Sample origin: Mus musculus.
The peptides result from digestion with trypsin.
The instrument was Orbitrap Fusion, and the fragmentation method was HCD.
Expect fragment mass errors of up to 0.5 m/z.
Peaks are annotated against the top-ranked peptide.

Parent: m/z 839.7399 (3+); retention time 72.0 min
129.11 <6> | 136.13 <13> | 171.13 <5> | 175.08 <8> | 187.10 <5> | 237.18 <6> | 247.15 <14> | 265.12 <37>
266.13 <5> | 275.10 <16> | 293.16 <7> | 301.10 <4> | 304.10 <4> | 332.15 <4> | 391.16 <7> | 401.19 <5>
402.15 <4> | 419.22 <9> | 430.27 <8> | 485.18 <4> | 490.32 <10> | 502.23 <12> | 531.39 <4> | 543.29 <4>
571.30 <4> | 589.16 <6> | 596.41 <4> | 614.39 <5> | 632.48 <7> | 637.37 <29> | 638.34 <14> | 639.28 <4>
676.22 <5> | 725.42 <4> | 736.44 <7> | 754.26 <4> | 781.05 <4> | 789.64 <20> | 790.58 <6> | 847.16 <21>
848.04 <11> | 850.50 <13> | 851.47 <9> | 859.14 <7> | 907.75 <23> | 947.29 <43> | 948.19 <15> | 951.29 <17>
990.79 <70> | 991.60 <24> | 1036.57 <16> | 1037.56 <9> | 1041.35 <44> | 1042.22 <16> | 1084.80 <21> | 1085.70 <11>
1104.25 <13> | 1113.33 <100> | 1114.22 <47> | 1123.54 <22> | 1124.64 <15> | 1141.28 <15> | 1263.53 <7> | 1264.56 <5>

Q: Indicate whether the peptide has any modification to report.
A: No modifications to list.

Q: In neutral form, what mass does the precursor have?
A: 2516.198 Da, the result of (m/z minus 1.00728) times 3.

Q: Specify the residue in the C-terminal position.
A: R, that is, arginine.

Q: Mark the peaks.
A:
imm(Y): 136.13
y1: 175.08
a2: 265.12
b2-H2O: 275.10
b2: 293.16
b3-H2O: 332.15
y3-H2O: 401.19
y3 or b4-H2O: 419.22
y4: 490.32
b12-H2O²⁺: 632.48
y5: 637.37
y5 iso1: 638.34
y6: 736.44
y14²⁺: 789.64
y15²⁺: 847.16
y7: 850.50
y7 iso1: 851.47
y17²⁺: 947.29
y18²⁺: 990.79
y9: 1036.57
y9 iso1: 1037.56
y19²⁺: 1041.35
y20²⁺: 1084.80
y21-H2O²⁺: 1104.25
y21²⁺: 1113.33
y10: 1123.54
y10 iso1: 1124.64
b12-H2O: 1263.53

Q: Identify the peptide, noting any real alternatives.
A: EYGSTSSIDRQGLSGENVFAMLR (prob. 99%)

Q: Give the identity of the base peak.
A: The peak at m/z 1113.33 comes from y21²⁺, that is, the last 21 residues (GSTSSIDRQGLSGENVFAMLR), charge 2+.

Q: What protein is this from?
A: Signal-induced proliferation-associated 1-like protein 2 (Sipa1l2, Q80TE4), residues 192 to 214.

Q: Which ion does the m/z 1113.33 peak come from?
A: That's y21²⁺ at m/z 1113.33, in other words the last 21 residues (GSTSSIDRQGLSGENVFAMLR), charge 2+.